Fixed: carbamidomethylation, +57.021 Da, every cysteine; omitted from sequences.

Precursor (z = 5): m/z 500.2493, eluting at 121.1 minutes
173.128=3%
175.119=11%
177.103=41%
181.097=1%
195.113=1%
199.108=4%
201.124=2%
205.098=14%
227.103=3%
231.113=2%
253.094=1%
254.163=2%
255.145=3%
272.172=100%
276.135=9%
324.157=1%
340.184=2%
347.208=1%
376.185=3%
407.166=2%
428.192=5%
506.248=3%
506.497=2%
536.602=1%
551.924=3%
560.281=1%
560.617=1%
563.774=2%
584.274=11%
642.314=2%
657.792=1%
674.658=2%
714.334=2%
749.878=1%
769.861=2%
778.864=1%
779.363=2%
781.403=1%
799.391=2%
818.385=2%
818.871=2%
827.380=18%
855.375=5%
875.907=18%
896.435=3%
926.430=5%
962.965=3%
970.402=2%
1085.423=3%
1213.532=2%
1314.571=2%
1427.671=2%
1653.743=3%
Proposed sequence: GFAVTPPELTKDDERYPGHDPR
Estimated confidence: 0.90
Other possibilities: none
Molecular formula: C110H165N31O36
Theoretical neutral mass: 2496.2034 Da
Precursor mass error: +2.7 ppm
Explained intensity: 67%
Cleavages seen: 7 of 21
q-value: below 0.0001
From protein: 2,3-bisphosphoglycerate-dependent phosphoglycerate mutase (gpmA, P62709)
Species: Escherichia coli
Measured neutral mass: 2496.210 Da
Ions assigned:
175.119  y1
272.172  y2
563.774  y9²⁺
376.185  y9³⁺
962.965  y16²⁺
642.314  y16³⁺
674.658  y17³⁺
205.098  b2
276.135  b3
254.163  y2-H2O
255.145  y2-NH3
506.248  y4-H2O
177.103  a2
173.128  VT-CO internal
181.097  TP-H2O internal
195.113  PP internal
199.108  TP internal
201.124  VT internal
227.103  PE internal
253.094  HD internal
324.157  PPE internal
407.166  PGHD internal

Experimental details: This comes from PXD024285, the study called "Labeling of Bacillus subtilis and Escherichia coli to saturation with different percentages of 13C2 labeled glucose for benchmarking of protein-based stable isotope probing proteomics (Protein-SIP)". The study's record names Escherichia coli and Bacillus subtilis subsp. subtilis 6051-HGW. Cell pellets lysed in SDS/DTT buffer at 95 °C, FASP tryptic digestion; 400-800 ng peptides on C18 precolumn and 50 cm PepMap C18 column, 140 min gradient, Q Exactive Plus, MS1 resolution 70,000, data-dependent MS/MS. Recorded for this sample: strain: K12; material: cells; medium: M9 minimal medium with glucose; treatment: glucose-2-13C labeling; dose: 0% 13C2 glucose (natural abundance). The protease here was trypsin. The mass spectrometer used was Q Exactive Plus, with HCD as the fragmentation method.